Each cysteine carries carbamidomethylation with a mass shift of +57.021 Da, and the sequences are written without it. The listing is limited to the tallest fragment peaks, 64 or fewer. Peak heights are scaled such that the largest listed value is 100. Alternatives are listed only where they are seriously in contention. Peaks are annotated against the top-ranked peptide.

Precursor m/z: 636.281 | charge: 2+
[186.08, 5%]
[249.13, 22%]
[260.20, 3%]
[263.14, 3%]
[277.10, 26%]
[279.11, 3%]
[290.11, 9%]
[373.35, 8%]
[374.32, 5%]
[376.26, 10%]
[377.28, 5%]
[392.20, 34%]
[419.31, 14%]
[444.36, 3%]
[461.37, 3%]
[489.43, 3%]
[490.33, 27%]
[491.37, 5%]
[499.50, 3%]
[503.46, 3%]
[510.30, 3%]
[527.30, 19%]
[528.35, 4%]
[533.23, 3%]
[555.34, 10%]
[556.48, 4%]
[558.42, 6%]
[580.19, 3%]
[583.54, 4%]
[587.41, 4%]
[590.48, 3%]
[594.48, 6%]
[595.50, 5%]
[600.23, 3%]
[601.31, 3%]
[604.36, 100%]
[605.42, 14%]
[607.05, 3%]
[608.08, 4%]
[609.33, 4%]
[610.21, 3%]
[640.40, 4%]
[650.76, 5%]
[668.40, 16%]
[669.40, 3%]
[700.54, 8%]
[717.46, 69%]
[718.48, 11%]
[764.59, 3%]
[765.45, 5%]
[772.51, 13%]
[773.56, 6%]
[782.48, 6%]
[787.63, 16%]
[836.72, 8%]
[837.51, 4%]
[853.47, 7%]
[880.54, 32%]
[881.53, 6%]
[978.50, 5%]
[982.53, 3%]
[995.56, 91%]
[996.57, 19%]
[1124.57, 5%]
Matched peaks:
y5 604.36
y8 995.56
y6 717.46
b3 392.20
y7 880.54
y4 490.33
b2 277.10
a2 249.13
y8 iso1 996.57
a4 527.30
b5 668.40
y5 iso1 605.42
y3 419.31
y6 iso1 718.48
b4 555.34
y2 290.11
b7 853.47
b6 782.48
y7 iso1 881.53
b6-NH3 765.45
y9 1124.57
y4 iso1 491.37
y8-NH3 978.50
y5-NH3 587.41
b4 iso1 556.48
a5 640.40
b5 iso1 669.40
b8 982.53
Assignment: FEDYLNAES(+27.99)R
Est. probability: 0.90
Molecular formula: C55H78N14O21 | Share of listed intensity explained: 76% | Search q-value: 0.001 | Observed mass: 1270.547 Da | Stretches of unproven order: S9-R10

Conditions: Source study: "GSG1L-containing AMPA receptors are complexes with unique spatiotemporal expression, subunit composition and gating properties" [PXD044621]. The sample derives from Rattus norvegicus. Conditions of this sample: material: brain membranes; extract: affinity purified protein complexes, in-gel tryptic digest. The proteins had been digested by trypsin. Source instrument: LTQ Orbitrap Elite. Expect fragment mass errors of up to 0.5 m/z.